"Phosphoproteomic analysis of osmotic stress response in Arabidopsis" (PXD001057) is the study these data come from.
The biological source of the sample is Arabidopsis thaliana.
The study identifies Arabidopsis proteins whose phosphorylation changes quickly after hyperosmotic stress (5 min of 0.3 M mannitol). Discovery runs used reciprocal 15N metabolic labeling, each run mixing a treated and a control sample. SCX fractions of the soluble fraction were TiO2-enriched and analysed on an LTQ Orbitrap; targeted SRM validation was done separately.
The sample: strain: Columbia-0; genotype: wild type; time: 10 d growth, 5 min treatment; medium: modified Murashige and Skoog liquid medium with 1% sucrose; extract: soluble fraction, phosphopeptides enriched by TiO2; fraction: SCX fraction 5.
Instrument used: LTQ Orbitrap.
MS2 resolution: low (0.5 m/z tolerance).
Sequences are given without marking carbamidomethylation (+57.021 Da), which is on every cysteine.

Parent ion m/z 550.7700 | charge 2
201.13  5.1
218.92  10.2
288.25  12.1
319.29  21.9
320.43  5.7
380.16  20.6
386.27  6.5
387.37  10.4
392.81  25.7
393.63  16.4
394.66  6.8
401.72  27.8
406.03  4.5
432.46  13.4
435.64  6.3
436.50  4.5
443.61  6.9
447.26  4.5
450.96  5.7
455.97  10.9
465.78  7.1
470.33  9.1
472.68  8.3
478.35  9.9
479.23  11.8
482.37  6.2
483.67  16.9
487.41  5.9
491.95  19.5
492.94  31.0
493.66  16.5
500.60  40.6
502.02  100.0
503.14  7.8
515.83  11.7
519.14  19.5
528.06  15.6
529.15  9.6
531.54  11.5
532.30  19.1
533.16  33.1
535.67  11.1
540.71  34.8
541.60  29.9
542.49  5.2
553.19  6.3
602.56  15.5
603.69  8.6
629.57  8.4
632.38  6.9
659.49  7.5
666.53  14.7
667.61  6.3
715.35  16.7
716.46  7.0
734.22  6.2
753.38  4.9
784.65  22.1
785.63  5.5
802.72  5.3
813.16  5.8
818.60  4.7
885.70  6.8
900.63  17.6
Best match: ISST(ph)SLISGR
Confidence: 0.75
Alternatives: ISSTS(ph)LISGR, 0.10; ISS(ph)TSLISGR, 0.10
The fragments leave the site open.
Observed mass: 1099.525 Da
Assignments (first sequence): y3 = 319.29, y4 = 432.46, y6 = 632.38, y8 = 900.63, y8 2+ = 450.96, b2 = 201.13, b3 = 288.25, y8-H3PO4 = 802.72, precursor-H3PO4 2+ = 502.02